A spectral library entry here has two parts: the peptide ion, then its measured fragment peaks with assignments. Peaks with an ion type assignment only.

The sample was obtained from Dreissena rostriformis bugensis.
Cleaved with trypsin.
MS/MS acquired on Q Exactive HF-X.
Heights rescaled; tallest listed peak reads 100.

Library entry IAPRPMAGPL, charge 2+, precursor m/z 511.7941
104.053 / 7 imm(M)
157.134 / 42 a2
185.129 / 21 b2
229.155 / 53 y2
286.177 / 9 y3
371.206 / 8 y7 2+
419.735 / 8 y8 2+
553.294 / 13 internal PRPMA
585.312 / 8 y6
610.313 / 48 internal PRPMAG
638.379 / 6 a6
666.374 / 8 b6
709.423 / 12 a7
737.415 / 7 b7
766.443 / 14 a8
794.432 / 67 b8
838.461 / 100 y8
909.493 / 23 y9
Confidence: 99%

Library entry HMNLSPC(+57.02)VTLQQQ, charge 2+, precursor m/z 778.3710
101.071 / 25 imm(Q)
110.071 / 44 imm(H)
130.050 / 29 y1-NH3
147.076 / 70 y1
257.124 / 100 y2-H2O
258.110 / 73 y2-NH3
269.107 / 41 b2
275.136 / 30 y2
357.160 / 14 internal PC(+57.02)V
365.139 / 19 b3-H2O
383.150 / 20 b3
385.183 / 37 y3-H2O
386.167 / 26 y3-NH3
468.240 / 13 a4
496.233 / 30 b4
520.738 / 15 b9 2+
565.255 / 54 b5-H2O
583.264 / 85 b5
840.351 / 26 b7
939.417 / 32 b8
1022.449 / 33 b9-H2O
1040.465 / 24 b9
1153.549 / 21 b10
1281.601 / 20 b11
Confidence: 99%